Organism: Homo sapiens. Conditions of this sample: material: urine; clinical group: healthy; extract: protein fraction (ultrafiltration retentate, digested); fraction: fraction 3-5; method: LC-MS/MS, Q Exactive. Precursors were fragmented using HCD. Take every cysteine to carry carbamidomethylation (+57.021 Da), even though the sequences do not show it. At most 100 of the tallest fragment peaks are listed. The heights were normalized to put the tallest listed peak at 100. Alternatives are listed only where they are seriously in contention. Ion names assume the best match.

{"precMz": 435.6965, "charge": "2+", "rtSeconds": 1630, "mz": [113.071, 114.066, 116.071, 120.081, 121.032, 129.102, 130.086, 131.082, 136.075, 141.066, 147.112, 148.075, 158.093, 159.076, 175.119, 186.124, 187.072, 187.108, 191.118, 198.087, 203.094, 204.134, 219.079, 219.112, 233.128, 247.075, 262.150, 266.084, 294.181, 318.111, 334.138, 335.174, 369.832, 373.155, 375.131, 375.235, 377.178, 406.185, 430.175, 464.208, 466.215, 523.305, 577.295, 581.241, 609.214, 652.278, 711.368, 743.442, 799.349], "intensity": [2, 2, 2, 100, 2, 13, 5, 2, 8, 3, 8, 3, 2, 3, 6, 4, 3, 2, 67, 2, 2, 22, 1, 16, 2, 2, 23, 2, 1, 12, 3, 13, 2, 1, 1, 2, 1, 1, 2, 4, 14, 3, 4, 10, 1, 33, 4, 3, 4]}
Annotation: 147.11: y1, 204.13: y2, 335.17: y3, 466.22: y4, 581.24: y5, 652.28: y6, 799.35: y7, 219.11: b2, 129.10: y1-H2O, 130.09: y1-NH3, 186.12: y2-H2O, 187.11: y2-NH3, 191.12: a2, 159.08: int AD-CO, 187.07: int AD, 219.08: int DM-CO, 247.08: int DM, 318.11: int ADM, 334.14: int FAD, 120.08: immonium F
Best candidate: AFADMMGK
Estimated confidence: very strong
Elemental formula: C37H59N9O11S2
Calculated monoisotopic mass: 869.3775 Da
Bond coverage: 7 of 7
Protein's organism: Homo sapiens
Precursor neutral mass: 869.378 Da